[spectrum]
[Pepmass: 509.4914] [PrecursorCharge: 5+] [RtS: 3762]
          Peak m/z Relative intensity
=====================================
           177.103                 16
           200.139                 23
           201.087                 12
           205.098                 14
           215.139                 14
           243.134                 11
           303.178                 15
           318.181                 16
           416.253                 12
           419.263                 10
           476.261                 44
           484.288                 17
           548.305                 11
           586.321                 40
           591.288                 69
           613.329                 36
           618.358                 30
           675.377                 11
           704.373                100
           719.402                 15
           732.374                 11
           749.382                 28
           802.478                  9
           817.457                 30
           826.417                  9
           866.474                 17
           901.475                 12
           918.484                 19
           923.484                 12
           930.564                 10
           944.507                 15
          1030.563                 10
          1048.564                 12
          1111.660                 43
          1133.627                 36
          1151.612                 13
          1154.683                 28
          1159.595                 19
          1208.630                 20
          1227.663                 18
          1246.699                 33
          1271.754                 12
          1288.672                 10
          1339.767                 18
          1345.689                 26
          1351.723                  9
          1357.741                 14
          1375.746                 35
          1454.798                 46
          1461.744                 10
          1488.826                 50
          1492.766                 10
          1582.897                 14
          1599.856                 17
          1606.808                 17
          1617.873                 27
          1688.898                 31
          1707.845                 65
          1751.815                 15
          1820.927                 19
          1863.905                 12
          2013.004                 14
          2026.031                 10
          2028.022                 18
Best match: TKSKEQLESQLVELKQELATLK (60%)
Identified fragments: y7 802.478; y8 930.564; b8 944.507; b20-H2O++ 1133.627; y10-H2O 1154.683; b10 1159.595; y11 1271.754; y14-NH3 1582.897

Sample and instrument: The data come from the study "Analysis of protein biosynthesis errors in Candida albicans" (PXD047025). Taxon: Candida albicans. The study develops mass spectrometry and bioinformatics pipelines to detect low-level amino acid misincorporation across the Candida albicans proteome. It compares a wild-type strain with an engineered strain that misincorporates leucine at high levels at CUG codons. Each lysate was split into 8 gel fractions, and the fractions were reinjected using exclusion lists. Sample conditions: strain: T0; genotype: wild type; material: cells; medium: YPD; time: exponential phase (OD 1.0-1.5). The proteins underwent trypsin digestion. Analysis was carried out on Q Exactive.